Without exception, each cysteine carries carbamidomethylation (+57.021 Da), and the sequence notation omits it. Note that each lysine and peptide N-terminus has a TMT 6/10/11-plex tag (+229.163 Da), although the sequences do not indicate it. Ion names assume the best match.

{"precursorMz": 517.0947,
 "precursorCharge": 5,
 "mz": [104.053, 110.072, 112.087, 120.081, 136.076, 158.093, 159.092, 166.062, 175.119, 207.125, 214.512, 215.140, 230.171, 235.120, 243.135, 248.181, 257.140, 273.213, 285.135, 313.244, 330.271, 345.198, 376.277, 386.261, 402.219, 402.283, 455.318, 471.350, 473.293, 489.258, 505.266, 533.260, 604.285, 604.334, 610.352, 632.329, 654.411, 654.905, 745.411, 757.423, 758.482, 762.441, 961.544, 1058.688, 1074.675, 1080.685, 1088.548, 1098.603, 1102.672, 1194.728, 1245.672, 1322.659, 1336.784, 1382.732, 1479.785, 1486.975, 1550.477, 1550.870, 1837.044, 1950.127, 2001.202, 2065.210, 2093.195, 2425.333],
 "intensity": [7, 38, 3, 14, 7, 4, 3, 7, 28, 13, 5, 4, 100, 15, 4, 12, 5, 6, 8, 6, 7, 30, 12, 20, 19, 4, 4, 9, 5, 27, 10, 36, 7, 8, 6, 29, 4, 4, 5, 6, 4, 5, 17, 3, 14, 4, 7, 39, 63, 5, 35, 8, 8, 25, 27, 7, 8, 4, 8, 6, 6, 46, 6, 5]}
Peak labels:
y1: 175.119
y3: 489.258
y4: 604.285
y5: 961.544
y6: 1098.603
y7: 1245.672
y8: 1382.732
y9: 1479.785
y10: 1837.044
y11: 1950.127
b1: 345.198
b2: 402.219
b3: 533.260
b4: 632.329
b5: 745.411
b6: 1102.672
b8: 1336.784
b12: 2093.195
y1-NH3: 158.093
a3: 505.266
a4: 604.334
a6: 1074.675
a12: 2065.210
internal-PH-CO: 207.125
internal-PH: 235.120
internal-HF-CO: 257.140
internal-HF: 285.135
internal-KP: 455.318
internal-LK: 471.350
internal-KD: 473.293
internal-HKD: 610.352
internal-FHKD: 757.423
Imm-M: 104.053
Imm-H: 110.072
Imm-R-NH3: 112.087
Imm-F: 120.081
Imm-W: 159.092
intact tag: 230.171
Possible sequences: {"N[Deamidated]GMVLKPHFHKDWQR": "99%"}
Chemical formula: C110[13C]12H188N29[15N]3O27S
Calculated monoisotopic mass: 2580.4356 Da
Precursor error: +0.6 ppm
Backbone bonds with an ion: 13 of 14
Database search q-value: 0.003
Protein match: Large ribosomal subunit protein eL13 (RPL13, P26373)
Taxon: Homo sapiens

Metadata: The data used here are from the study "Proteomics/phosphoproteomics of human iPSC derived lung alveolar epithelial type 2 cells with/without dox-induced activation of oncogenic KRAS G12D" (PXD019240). Sample from Homo sapiens. Experimental condition: strain: iPSC line with NKX2-1 GFP and SFTPC tdTomato reporters; material: iPSC-derived alveolar epithelial type 2 cells; genotype: doxycycline-inducible KRAS G12D in AAVS1; extract: whole proteome; tmt mix: doxycycline vs vehicle. Enzyme used for proteolysis: trypsin. MS instrument: Q Exactive HF-X. Charge deconvolution was applied to those fragments whose charge was readable.